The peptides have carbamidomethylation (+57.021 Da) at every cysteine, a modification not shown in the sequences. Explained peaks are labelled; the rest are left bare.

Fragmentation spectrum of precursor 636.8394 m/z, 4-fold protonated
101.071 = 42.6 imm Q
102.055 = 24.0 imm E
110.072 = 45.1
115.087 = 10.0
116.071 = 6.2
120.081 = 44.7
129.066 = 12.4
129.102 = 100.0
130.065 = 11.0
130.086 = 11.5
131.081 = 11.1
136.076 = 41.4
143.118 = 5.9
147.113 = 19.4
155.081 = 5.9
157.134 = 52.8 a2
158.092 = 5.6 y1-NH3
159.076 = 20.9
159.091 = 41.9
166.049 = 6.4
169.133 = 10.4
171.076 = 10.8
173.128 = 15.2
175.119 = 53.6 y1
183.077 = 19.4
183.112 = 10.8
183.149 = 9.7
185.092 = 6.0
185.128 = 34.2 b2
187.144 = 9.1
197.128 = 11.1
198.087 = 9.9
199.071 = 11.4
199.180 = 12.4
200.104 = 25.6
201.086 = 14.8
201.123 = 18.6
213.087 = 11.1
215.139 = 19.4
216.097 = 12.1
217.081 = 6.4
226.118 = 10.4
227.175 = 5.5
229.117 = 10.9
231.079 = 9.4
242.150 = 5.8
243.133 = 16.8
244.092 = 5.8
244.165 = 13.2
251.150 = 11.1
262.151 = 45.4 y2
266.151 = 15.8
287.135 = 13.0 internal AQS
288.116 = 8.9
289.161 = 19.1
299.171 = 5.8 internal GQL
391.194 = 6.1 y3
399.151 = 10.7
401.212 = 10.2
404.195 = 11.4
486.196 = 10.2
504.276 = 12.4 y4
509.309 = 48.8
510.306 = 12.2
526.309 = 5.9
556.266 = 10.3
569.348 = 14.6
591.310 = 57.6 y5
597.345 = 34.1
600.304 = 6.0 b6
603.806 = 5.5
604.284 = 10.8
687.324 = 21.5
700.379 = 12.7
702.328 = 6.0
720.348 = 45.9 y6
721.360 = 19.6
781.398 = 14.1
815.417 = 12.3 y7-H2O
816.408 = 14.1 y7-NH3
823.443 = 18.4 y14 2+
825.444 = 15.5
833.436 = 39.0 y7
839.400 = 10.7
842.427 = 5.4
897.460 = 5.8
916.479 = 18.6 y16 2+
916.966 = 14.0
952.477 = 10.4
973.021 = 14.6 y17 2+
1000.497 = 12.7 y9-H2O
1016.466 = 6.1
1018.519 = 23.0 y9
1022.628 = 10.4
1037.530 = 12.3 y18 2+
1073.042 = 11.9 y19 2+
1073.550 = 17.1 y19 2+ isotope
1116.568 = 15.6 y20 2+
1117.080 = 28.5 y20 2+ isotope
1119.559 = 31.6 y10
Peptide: IAQSAELADREKITGQLESLESR, probability 99%
PTMs: none; Elemental formula: C106H182N32O40; Calculated monoisotopic mass: 2543.3191 Da; Bond coverage: 16 of 22; Source protein: Microtubule-actin cross-linking factor 1, isoforms 6/7 (MACF1, O94854); Protein positions: 1538-1560; Organism: Homo sapiens

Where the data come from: Origin (species): Homo sapiens. Experimental condition: material: primary fibroblasts; treatment: untreated control; extract: nuclear protein fraction; method: LC-MS/MS Q Exactive, data-dependent, label-free. Proteolysis was carried out with trypsin. Fragmented by HCD.